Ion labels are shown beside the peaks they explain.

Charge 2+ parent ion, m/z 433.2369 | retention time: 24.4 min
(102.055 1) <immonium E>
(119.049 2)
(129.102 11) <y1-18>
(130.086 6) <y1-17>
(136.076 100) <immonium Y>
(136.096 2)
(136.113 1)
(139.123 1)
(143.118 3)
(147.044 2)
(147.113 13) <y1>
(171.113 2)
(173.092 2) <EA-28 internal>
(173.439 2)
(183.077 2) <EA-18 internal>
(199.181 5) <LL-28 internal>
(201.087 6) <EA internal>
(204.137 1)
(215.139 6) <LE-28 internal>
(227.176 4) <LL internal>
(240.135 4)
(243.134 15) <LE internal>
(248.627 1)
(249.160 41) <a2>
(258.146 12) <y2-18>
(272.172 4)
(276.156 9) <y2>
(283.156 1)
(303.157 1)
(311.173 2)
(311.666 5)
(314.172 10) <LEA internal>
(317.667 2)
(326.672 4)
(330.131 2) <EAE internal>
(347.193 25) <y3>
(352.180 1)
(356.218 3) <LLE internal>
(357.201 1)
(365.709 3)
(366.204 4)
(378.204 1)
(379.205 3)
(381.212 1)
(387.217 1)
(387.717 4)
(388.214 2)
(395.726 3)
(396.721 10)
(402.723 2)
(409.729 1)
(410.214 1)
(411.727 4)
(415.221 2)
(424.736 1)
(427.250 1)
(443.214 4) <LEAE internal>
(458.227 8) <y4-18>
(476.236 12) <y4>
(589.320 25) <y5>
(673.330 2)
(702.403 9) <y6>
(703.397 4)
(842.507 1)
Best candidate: YLLEAEK
Confidence: 0.98
Mass error: -0.0 ppm | Source protein: Tetratricopeptide repeat protein (HMPREF0397_0107, D5RA72) | Residues whose order the peaks leave open: none

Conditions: Organism: Fusobacterium nucleatum subsp. nucleatum ATCC 23726. Proteins alkylated, acetone precipitated and trypsin digested; peptides desalted and analysed by nano LC-MS/MS on an Orbitrap Fusion with PicoView ion source. The sample: strain: ATCC 23726. Digestion protease: trypsin. The spectra come from Orbitrap Fusion, and fragmentation was by HCD.